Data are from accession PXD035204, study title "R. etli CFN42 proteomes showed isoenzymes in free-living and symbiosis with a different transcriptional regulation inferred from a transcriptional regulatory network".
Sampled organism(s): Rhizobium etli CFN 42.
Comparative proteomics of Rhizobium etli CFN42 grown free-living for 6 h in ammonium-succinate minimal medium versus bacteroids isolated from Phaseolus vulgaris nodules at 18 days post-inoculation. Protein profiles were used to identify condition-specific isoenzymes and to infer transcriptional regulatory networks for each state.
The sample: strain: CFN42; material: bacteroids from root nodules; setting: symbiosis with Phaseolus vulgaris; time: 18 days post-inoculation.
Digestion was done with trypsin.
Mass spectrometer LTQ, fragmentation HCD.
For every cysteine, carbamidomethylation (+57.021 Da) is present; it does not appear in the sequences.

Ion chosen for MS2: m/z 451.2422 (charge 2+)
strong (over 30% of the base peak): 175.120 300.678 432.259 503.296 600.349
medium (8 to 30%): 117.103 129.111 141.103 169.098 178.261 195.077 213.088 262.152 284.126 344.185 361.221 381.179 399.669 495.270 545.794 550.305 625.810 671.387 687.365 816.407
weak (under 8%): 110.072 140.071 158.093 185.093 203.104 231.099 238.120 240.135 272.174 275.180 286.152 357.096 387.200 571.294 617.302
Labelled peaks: 600.35 -> y6; 300.68 -> y6++; 432.26 -> y4; 503.30 -> y5; 175.12 -> y1; 671.39 -> y7; 213.09 -> b2-H2O; 361.22 -> y3; 262.15 -> y2; 141.10 -> internal AP-CO; 169.10 -> internal AP; 284.13 -> b3-H2O; 381.18 -> b4-H2O; 240.14 -> internal APA; 203.10 -> a2; 158.09 -> y1-NH3; 231.10 -> b2
Suggested sequence: ETAPAAVSR
How sure: firm
Modifications: none; Theoretical neutral mass: 900.4665 Da; Precursor error: +3.7 ppm; Bonds covered: 7 of 8; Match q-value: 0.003; From protein: Probable SAM-dependent methyltransferase protein (RHE_CH00394, Q2KD70); Location: 45-53